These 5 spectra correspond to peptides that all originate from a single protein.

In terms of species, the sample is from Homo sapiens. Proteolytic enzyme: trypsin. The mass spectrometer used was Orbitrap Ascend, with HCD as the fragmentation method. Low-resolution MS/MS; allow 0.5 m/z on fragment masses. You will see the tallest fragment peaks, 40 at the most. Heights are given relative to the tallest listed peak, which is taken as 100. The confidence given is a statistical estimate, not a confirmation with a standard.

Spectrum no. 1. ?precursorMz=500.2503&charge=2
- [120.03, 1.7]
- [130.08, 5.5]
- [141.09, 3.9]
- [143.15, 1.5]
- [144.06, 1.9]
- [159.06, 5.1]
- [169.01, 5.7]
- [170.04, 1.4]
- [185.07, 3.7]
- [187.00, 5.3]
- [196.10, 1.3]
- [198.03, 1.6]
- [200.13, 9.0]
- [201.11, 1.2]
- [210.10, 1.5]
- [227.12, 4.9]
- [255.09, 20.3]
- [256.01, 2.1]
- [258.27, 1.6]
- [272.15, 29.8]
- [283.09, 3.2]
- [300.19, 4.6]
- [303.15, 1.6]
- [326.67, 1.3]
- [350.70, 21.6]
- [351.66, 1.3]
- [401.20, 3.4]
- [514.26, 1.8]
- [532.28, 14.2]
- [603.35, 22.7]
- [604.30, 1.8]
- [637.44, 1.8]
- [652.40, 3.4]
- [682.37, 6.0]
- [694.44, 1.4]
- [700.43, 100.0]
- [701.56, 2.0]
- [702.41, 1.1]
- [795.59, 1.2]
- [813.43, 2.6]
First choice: WLPAMSER[+10.0083] [99%]
Identified fragments:
mz,ion
185.07,y(1)
272.15,a(2)
300.19,b(2)
350.70,y(6)++
401.20,y(3)
532.28,y(4)
603.35,y(5)
604.30,y(5) iso1
682.37,y(6)-H2O
700.43,y(6)
701.56,y(6) iso1
813.43,y(7)

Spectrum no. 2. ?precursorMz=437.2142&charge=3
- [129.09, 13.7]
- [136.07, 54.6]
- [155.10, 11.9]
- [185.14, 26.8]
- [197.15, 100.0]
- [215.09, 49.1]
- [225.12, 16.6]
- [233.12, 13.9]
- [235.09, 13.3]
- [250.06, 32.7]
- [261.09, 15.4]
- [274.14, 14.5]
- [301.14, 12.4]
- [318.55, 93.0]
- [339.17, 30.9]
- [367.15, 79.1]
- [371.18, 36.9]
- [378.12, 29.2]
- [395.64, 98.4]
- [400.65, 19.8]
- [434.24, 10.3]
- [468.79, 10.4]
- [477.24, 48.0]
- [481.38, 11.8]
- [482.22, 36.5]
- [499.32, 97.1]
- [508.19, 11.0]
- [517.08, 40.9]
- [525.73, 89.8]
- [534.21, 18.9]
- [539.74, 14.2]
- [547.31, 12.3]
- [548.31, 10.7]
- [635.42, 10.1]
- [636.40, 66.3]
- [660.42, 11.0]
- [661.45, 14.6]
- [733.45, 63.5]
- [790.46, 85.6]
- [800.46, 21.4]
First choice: ELNYGPHQWR[+10.0083] [99%]
Identified fragments:
mz,ion
136.07,imm(Y)
185.14,y(1)
225.12,b(2)-H2O
339.17,b(3)-H2O
367.15,y(5)++
371.18,y(2)
395.64,y(6)++
477.24,y(7)++
481.38,y(3)-H2O
499.32,y(3)
534.21,y(8)++
636.40,y(4)
733.45,y(5)
790.46,y(6)

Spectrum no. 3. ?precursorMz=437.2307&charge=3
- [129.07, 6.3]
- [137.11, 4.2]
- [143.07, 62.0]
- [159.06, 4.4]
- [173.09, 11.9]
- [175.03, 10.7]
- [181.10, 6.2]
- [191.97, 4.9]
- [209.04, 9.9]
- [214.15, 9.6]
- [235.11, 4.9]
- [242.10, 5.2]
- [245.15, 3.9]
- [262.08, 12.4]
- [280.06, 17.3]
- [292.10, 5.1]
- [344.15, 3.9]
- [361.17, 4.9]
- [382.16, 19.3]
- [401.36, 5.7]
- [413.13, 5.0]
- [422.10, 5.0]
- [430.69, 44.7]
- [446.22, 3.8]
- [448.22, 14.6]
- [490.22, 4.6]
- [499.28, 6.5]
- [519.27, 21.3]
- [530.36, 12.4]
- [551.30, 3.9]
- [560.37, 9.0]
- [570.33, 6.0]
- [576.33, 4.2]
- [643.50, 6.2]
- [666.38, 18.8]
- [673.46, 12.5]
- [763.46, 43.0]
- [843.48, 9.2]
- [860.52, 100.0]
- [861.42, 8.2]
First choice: [+57.0215]-LAAHPPFASWR [90%]
Identified fragments:
mz,ion
143.07,a(1)
159.06,imm(W)
175.03,y(1)
181.10,y(2)++
214.15,a(2)
242.10,b(2)
344.15,y(2)-NH3
361.17,y(2)
382.16,y(6)++
430.69,y(7)++
448.22,y(3)
490.22,y(8)-H2O++
499.28,y(8)++
519.27,y(4)
570.33,y(10)++
666.38,y(5)
763.46,y(6)
843.48,y(7)-NH3
860.52,y(7)
861.42,y(7) iso1

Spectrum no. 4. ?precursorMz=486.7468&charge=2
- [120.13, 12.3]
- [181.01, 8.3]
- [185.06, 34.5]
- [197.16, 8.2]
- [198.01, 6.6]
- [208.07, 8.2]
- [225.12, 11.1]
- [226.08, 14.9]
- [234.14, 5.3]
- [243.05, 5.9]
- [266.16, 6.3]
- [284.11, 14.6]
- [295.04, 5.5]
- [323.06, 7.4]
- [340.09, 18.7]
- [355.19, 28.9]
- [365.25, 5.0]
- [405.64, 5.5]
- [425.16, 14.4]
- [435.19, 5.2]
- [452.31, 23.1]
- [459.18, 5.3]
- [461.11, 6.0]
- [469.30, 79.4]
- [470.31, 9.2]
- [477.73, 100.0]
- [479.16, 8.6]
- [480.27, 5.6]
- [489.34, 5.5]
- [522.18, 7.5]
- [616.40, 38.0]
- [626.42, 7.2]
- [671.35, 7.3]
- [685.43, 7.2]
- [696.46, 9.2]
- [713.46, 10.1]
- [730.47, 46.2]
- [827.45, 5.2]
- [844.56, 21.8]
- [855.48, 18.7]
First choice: QNNFNAVR[+10.0083] [99%]
Identified fragments:
mz,ion
120.13,imm(F)
185.06,y(1)
225.12,b(2)-H2O
226.08,b(2)-NH3
243.05,b(2)
266.16,y(2)-H2O
284.11,y(2)
340.09,b(3)-NH3
355.19,y(3)
452.31,y(4)-NH3
469.30,y(4)
470.31,y(4) iso1
477.73,p-H2O++
616.40,y(5)
671.35,b(6)-H2O
713.46,y(6)-NH3
730.47,y(6)
827.45,y(7)-NH3
844.56,y(7)

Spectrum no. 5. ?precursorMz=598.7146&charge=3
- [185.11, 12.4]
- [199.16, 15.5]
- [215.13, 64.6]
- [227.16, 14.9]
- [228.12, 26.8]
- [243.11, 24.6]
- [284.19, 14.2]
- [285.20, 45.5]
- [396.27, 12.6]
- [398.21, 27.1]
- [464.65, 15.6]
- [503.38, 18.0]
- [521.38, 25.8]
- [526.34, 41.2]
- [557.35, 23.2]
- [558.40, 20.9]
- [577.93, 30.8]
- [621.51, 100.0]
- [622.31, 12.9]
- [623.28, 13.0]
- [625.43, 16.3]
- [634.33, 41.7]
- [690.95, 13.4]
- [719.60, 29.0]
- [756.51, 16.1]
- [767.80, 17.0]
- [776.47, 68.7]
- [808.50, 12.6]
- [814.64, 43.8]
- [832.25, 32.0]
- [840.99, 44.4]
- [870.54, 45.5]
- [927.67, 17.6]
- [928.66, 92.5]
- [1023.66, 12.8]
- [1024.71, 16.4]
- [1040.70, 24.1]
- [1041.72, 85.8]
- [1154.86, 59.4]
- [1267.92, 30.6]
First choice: IENGLLLLNGK[+8.0142]PLLIR[+10.0083] [99%]
Identified fragments:
mz,ion
185.11,y(1)
215.13,a(2)
243.11,b(2)
396.27,b(4)-H2O
464.65,y(8)++
521.38,y(9)++
577.93,y(10)++
621.51,y(5)
622.31,y(5) iso1
634.33,y(11)++
690.95,y(12)++
719.60,y(13)++
776.47,y(14)++
814.64,y(7)
832.25,y(15)-H2O++
840.99,y(15)++
928.66,y(8)
1024.71,y(9)-NH3
1041.72,y(9)
1154.86,y(10)
1267.92,y(11)

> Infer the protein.
Beta-galactosidase (lacZ, P00722, Escherichia coli).

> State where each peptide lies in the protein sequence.
LAAHPPFASWR (28-38), IENGLLLLNGKPLLIR (338-353), QNNFNAVR (382-389), WLPAMSER (433-440), ELNYGPHQWR (944-953).

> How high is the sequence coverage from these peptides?
53 of 1024 residues; coverage 5%.